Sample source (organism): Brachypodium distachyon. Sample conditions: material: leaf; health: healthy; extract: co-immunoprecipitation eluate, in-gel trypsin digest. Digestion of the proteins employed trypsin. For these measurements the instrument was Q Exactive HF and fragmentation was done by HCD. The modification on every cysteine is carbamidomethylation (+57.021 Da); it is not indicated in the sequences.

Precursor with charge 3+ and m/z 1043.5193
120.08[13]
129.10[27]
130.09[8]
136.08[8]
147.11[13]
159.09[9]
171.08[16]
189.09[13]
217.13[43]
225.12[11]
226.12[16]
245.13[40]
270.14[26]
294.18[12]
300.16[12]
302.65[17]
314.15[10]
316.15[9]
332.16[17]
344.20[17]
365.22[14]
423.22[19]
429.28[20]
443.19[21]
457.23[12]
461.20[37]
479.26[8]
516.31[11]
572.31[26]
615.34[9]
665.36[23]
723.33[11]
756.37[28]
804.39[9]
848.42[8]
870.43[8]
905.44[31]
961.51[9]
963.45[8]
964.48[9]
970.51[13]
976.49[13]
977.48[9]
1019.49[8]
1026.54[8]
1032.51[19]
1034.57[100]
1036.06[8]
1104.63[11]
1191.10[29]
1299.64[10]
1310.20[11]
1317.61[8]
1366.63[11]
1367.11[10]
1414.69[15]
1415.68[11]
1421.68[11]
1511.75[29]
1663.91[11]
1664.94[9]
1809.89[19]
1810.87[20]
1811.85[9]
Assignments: 120.08 = F immonium | 129.10 = y1-H2O | 130.09 = y1-NH3 | 136.08 = Y immonium | 147.11 = y1 | 171.08 = b2-H2O | 189.09 = b2 | 270.14 = b3-H2O | 294.18 = y2 | 314.15 = int PFS-H2O | 332.16 = int PFS | 344.20 = int VPF | 461.20 = int PFSE | 572.31 = int PFVID | 756.37 = y12^2 | 804.39 = y13-H2O^2 | 848.42 = y6 | 905.44 = y15^2 | 963.45 = y7 | 1019.49 = y17^2 | 1191.10 = y20^2 | 1299.64 = y10-H2O | 1317.61 = y10 | 1414.69 = y11 | 1511.75 = y12 | 1809.89 = y15
Likeliest peptide: STVPFSEPFVIDPSNPPPEKDYEVYFK (confidence 90%)
Modifications: none
Calculated mass: 3127.5066 Da
Mass error: +9.4 ppm
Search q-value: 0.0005
From protein: NAD(P)-binding domain-containing protein (LOC100826457, I1HZ33)
Residues: 548-574
Taxon: Brachypodium distachyon
Measured neutral mass: 3127.536 Da